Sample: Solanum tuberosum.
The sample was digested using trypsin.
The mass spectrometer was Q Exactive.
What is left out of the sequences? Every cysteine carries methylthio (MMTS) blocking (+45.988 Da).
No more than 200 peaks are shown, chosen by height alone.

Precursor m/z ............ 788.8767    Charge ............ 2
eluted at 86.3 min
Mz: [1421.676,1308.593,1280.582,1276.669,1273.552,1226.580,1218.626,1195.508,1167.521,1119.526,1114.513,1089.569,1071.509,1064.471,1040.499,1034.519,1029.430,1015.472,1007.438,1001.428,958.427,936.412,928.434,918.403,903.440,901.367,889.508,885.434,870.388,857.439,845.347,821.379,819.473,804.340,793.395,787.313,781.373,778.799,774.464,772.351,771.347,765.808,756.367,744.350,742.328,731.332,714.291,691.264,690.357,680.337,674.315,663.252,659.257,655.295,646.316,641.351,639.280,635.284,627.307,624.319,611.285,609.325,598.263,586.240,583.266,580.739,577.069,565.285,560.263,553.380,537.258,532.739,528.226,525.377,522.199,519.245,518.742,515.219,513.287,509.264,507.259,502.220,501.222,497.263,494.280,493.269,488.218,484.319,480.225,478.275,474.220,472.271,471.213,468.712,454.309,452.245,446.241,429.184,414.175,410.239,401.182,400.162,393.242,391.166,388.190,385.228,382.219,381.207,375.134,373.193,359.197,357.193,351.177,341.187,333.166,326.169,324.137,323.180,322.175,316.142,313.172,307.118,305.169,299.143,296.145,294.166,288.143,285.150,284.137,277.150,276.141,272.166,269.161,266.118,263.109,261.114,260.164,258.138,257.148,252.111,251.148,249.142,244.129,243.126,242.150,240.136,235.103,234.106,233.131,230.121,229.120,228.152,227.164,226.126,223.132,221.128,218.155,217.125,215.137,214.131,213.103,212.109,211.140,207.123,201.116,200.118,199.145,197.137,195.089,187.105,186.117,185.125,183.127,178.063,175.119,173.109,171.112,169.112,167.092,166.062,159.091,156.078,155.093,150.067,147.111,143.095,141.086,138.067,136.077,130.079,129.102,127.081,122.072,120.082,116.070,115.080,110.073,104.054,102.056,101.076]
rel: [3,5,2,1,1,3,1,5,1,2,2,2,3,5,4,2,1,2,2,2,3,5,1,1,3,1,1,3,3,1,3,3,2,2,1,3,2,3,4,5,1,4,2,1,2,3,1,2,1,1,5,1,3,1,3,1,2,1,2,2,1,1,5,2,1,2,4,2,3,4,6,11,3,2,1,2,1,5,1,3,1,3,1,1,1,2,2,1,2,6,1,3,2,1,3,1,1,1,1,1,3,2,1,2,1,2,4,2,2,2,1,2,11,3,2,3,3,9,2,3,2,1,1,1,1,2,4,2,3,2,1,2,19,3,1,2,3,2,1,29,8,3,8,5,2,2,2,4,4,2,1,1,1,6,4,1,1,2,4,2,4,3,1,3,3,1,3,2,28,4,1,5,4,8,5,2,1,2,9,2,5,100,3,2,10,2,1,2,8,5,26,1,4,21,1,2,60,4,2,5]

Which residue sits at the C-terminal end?
Histidine, i.e. H.

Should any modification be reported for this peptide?
None to report.

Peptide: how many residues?
13 residues.

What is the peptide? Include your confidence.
{"GHGVWHFDQMLLH": 0.99}

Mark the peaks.
imm. M = 104.054, imm. H = 110.073, imm. F = 120.082, y1-H2O = 138.067, y1 = 156.078, imm. W = 159.091, a2 = 167.092, b2 = 195.089, b3 = 252.111, y2 = 269.161, a4 = 323.180, b4-H2O = 333.166, b4 = 351.177, int QML = 373.193, int DQM = 375.134, int HFD = 400.162, b8^2 = 468.712, int WHF = 471.213, int DQML = 488.218, a5 = 509.264, y4 = 513.287, b5-H2O = 519.245, int FDQM = 522.199, b9^2 = 532.739, b5 = 537.258, int WHFD = 586.240, b10^2 = 598.263, y5-NH3 = 624.319, y5 = 641.351, b6 = 674.315, y6 = 756.367, a7 = 793.395, b7 = 821.379, y7-H2O = 885.434, y7 = 903.440, b8-H2O = 918.403, b8 = 936.412, y8 = 1040.499, b9 = 1064.471, a10 = 1167.521, b10 = 1195.508, y9 = 1226.580, b11 = 1308.593, b12 = 1421.676

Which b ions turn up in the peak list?
b2, b3, b4, b5, b6, b7, b8, b9, b10, b11 and b12.

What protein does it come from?
Ferritin (A7UGG8), residues 240 to 252; number of other genes with the same peptide: 5.

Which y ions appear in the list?
y1, y2, y4, y5, y6, y7, y8 and y9.